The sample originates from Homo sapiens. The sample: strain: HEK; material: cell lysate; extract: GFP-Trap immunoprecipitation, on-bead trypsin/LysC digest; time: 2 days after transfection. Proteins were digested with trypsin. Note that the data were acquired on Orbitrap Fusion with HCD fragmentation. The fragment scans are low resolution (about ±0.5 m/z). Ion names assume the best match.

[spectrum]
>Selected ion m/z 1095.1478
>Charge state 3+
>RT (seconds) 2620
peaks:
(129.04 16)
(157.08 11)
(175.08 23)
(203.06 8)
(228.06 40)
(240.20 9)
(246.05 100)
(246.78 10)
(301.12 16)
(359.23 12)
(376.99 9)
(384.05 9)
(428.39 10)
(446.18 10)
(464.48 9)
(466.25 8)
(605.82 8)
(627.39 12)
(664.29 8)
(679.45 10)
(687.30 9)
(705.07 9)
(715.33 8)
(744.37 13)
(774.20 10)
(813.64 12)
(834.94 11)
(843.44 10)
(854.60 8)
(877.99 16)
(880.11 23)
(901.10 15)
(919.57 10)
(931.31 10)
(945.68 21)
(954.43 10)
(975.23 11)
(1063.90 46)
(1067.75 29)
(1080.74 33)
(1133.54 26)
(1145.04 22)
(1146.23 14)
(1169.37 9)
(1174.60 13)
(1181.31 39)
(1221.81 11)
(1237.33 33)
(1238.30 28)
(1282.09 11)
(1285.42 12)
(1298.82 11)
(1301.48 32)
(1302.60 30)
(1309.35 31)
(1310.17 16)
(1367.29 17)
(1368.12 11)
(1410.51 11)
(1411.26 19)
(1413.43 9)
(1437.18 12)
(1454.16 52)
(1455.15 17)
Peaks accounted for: 1133.54 [y11]; 1301.48 [y13 +PA]; 880.11 [y17^2]; 945.68 [y18^2 +M]; 1080.74 [y21^2 +N[Deamidated]GV]; 1181.31 [y23^2 +AE]; 1237.33 [y24^2 +L]; 1309.35 [y26^2 +GS]; 1367.29 [y27^2 +D]; 1410.51 [y28^2 +S]; 1454.16 [y29^2 +S]; 376.99 [b4]; 446.18 [b5-H2O]; 157.08 [y1-H2O or b2-H2O]; 175.08 [y1 or b2]; 228.06 [y2-H2O or b3-H2O]; 246.05 [y2 or b3]; 854.60 [y25^3 or b18-H2O^2]; 1302.60 [y13 isotope]
Plausible peptides:
1. SSAMSSDGSLAEN[Deamidated]GVMAEEKPAPQMNGSTGDAR (0.80)
Measured neutral mass: 3282.422 Da